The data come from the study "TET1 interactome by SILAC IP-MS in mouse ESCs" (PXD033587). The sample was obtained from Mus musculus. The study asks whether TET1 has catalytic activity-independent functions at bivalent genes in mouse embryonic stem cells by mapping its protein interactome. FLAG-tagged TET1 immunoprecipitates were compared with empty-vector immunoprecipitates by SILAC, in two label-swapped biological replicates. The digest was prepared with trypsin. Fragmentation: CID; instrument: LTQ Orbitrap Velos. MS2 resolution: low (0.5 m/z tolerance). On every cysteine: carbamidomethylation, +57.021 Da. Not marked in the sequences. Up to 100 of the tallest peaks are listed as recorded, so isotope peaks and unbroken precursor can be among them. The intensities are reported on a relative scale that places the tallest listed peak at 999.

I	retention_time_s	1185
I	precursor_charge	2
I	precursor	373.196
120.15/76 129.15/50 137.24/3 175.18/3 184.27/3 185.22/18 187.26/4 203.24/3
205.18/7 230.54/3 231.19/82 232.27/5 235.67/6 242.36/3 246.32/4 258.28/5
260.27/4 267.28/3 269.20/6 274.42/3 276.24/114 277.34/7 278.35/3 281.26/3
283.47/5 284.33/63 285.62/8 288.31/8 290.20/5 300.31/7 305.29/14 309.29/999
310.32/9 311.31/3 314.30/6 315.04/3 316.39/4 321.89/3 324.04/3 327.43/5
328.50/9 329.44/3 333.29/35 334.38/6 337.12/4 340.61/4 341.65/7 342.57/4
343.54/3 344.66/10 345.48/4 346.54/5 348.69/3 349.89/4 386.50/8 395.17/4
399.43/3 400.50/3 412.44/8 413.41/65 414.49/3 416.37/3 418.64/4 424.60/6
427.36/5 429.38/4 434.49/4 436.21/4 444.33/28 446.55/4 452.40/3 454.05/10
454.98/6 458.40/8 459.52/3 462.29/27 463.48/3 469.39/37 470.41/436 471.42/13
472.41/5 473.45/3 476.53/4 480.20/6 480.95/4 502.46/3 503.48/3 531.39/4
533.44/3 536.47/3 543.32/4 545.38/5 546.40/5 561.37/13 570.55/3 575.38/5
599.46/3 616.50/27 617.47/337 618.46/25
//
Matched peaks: 284.33 y2 +VR(+10.01), 413.41 y3 +E, 470.41 y4 +G, 617.47 y5 +F, 309.29 y5(2+), 129.15 b2 +GA, 276.24 b3 +F, 333.29 b4 +G, 462.29 b5 +E, 444.33 b5-H2O, 120.15 imm. F, 414.49 y3 isotope, 463.48 b5 isotope, 471.42 y4 isotope, 618.46 y5 isotope
Sequences that fit: {"GAFGEVR(+10.01)": "99%"}
Elemental formula: C26[13C]6H50N6[15N]4O10; Monoisotopic mass: 744.3794 Da; Share of listed intensity explained: 80%; Cleavages seen: 4 of 6; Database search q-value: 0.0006; Observed mass: 744.377 Da